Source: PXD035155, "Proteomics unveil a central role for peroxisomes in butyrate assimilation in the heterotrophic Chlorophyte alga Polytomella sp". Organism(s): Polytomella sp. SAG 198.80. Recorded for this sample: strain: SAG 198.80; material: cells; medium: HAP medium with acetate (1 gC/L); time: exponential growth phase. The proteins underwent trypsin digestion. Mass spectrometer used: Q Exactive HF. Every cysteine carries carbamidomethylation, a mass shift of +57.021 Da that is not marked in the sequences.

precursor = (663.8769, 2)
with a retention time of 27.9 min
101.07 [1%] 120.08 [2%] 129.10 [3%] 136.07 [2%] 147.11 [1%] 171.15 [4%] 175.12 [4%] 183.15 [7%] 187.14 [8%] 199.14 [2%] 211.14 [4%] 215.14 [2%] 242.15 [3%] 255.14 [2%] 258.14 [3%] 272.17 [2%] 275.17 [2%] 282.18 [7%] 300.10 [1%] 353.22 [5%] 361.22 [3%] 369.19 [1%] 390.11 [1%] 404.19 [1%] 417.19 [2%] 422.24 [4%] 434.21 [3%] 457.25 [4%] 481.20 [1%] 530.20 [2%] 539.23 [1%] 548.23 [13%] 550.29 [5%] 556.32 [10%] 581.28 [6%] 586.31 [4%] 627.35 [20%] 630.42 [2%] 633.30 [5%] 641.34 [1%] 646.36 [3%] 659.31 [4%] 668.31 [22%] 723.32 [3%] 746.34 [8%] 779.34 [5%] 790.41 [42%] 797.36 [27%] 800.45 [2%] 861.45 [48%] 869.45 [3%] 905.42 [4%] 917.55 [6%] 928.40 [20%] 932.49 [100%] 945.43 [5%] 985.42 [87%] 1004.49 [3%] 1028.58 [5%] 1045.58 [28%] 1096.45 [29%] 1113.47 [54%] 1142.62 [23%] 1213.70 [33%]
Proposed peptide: LAPIAAYAVANPR
Match confidence: 99%
Not ruled out: n/a
Modified residues: none | Chemical formula: C61H99N17O16 | Bond coverage: 10 of 12 | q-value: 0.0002
Ion assignments: 932.49 y9; 861.45 y8; 790.41 y7; 1045.58 y10; 1142.62 y11; 627.35 y6; 556.32 y5; 282.18 b3; 183.15 int(PI-28); 353.22 int(APIA); 211.14 int(PI); 457.25 y4; 175.12 y1; 242.15 int(AVA); 255.14 y2-17; 136.07 imm. Y; 272.17 y2; 369.19 y3-17
Another precursor seems to contribute: TLQGMESFCVR, charge 2, m/z 664.31; its peaks: 215.14 b2; 434.21 y3; 581.28 y4; 668.31 y5; 797.36 y6; 928.40 y7; 985.42 y8; 1113.47 y9